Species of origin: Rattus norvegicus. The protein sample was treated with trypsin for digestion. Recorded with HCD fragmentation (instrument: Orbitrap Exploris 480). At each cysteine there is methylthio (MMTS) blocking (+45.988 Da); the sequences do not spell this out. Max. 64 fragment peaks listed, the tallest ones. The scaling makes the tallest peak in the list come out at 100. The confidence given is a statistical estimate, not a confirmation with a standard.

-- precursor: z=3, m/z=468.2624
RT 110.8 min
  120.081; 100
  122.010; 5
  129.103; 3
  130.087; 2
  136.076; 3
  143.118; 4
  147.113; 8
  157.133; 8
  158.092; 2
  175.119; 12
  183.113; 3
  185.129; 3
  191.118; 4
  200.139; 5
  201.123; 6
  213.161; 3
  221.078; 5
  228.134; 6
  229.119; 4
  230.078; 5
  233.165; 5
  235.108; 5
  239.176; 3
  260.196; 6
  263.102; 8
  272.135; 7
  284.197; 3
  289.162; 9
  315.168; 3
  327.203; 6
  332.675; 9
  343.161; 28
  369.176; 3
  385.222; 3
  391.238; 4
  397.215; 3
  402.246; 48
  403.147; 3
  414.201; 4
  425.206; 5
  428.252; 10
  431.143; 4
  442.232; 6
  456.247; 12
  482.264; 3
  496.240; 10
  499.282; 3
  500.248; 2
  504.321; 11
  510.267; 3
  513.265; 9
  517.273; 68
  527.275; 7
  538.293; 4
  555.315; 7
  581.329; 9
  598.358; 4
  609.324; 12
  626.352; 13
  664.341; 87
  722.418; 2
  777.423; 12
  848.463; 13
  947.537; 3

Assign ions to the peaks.
  175.119 y1 +R
  289.162 y2 +N
  402.246 y3 +I
  517.273 y4 +D
  664.341 y5 +F
  332.675 y5(2+)
  777.423 y6 +I
  848.463 y7 +A
  947.537 y8 +V
  229.119 b2 +LD
  343.161 b3 +N
  456.247 b4 +L
  555.315 b5 +V
  626.352 b6 +A
  158.092 y1-17
  272.135 y2-17
  385.222 y3-17
  500.248 y4-17
  609.324 b6-17
  201.123 a2
  315.168 a3
  428.252 a4
  598.358 a6
  157.133 internal-AI-28
  185.129 internal-AI
  200.139 internal-NL-28
  213.161 internal-LV
  228.134 internal-NL
  230.078 internal-DN
  235.108 internal-FD-28
  263.102 internal-FD
  284.197 internal-LVA
  327.203 internal-NLV
  442.232 internal-DNLV
  120.081 immonium F

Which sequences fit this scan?
1. LDNLVAIFDINR (secure)

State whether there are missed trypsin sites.
Missed cleavages: none.

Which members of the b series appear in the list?
b2, b3, b4, b5 and b6.